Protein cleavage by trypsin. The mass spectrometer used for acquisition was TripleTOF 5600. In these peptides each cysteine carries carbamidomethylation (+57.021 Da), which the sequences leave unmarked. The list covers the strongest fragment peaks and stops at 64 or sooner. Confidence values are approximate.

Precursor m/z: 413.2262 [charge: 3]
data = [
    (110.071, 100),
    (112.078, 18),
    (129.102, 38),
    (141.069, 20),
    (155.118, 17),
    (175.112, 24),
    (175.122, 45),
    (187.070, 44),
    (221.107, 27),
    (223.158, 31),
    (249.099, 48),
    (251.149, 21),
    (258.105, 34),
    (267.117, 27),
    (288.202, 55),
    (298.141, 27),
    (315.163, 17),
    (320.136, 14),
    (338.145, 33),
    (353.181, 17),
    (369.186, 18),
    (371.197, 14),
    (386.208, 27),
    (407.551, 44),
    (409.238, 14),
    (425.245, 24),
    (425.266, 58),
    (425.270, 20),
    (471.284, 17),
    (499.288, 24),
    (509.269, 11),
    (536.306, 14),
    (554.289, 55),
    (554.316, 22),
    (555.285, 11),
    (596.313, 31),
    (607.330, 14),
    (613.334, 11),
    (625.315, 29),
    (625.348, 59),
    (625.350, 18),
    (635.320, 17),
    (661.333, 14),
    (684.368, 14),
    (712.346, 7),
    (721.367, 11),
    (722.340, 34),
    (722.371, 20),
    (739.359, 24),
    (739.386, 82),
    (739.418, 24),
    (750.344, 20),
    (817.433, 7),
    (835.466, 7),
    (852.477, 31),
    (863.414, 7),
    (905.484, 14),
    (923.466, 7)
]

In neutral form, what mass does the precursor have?
The expression (m/z − 1.00728) × 3 evaluates to 1236.657 Da.

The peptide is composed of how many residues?
Number of residues: 11.

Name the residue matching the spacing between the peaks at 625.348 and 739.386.
Gap of 114.038 observed, consistent with residue mass 114.043 for asparagine (N).

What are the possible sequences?
KADALNAEHIR (99%)

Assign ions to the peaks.
imm. H: 110.07
y1: 175.12
int AD: 187.07
int HI-CO: 223.16
int HI: 251.15
y2: 288.20
b3-NH3: 298.14
b3: 315.16
int AEH-H2O: 320.14
int AEH: 338.15
int ADAL: 371.20
b4: 386.21
precursor-NH3+++: 407.55
y3: 425.27
b5: 499.29
y10++: 555.29
b6-NH3: 596.31
y5-H2O: 607.33
b6: 613.33
y5: 625.35
b7: 684.37
y6-H2O: 721.37
y6-NH3: 722.37
y6: 739.39
y7: 852.48
y8-H2O: 905.48

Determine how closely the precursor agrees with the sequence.
Calculated m/z 413.2264 implies an error of -0.6 ppm.

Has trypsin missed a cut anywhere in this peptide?
The count is 1, after K1.